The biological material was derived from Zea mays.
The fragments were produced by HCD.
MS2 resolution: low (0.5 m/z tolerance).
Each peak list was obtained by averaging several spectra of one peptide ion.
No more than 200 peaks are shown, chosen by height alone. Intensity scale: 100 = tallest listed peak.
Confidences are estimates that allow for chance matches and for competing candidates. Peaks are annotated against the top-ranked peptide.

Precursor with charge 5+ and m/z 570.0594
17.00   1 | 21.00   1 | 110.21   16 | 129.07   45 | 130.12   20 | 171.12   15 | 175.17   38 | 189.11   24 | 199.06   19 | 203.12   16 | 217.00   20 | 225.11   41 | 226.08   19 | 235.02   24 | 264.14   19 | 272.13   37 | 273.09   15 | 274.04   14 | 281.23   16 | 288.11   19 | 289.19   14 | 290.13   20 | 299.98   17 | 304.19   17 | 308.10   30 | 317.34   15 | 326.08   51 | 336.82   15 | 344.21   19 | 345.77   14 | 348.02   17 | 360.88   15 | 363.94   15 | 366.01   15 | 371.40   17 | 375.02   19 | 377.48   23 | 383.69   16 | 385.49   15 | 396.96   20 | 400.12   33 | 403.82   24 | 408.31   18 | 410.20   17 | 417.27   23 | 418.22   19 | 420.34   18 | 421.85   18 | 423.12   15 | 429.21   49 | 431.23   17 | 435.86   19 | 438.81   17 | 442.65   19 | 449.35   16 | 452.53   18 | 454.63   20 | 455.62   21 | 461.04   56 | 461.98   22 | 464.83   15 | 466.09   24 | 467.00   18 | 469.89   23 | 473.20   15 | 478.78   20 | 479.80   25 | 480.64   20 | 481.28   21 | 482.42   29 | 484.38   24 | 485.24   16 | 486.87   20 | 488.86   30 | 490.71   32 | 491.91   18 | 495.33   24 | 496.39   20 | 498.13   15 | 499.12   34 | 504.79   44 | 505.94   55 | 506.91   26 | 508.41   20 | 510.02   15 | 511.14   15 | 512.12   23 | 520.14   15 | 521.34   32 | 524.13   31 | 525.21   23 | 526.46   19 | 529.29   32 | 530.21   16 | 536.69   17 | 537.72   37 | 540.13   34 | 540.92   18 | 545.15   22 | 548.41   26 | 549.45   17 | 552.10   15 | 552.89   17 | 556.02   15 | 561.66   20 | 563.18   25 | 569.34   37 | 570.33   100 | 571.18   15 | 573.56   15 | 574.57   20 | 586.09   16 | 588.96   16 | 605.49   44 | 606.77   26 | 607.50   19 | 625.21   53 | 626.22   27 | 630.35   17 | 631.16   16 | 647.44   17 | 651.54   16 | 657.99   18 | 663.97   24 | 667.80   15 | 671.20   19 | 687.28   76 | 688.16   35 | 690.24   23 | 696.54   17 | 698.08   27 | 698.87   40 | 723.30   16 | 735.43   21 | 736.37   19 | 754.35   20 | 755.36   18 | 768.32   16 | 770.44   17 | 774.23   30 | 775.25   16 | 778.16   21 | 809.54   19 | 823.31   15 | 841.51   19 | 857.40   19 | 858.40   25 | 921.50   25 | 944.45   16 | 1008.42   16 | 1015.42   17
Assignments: y1 +R at 175.17, y2 +P at 272.13, y3 +K at 400.12, y4 +E at 529.29, y5 +T at 630.35, y6 +G at 687.28, y8 +SM[+15.9949] at 921.50, y9 +S at 1008.42, y13^2 at 698.87, b2 +TS at 189.11, b3 +H at 326.08, b4 +P at 423.12, b5 +T at 524.13, b6 +T at 625.21, b7 +E at 754.35, b3-H2O at 308.10, b8-H2O at 823.31, y4 isotope at 530.21, b6 isotope at 626.22, y6 isotope at 688.16
Proposed sequence: TSHPTTESN[+0.9840]QTQHSVMASSM[+15.9949]GTEKPR
Match confidence: tentative
Other contenders: TSHPTTESNQTQ[+0.9840]HSVMASSM[+15.9949]GTEKPR, speculative; TSHPTTESNQ[+0.9840]TQHSVMASSM[+15.9949]GTEKPR, speculative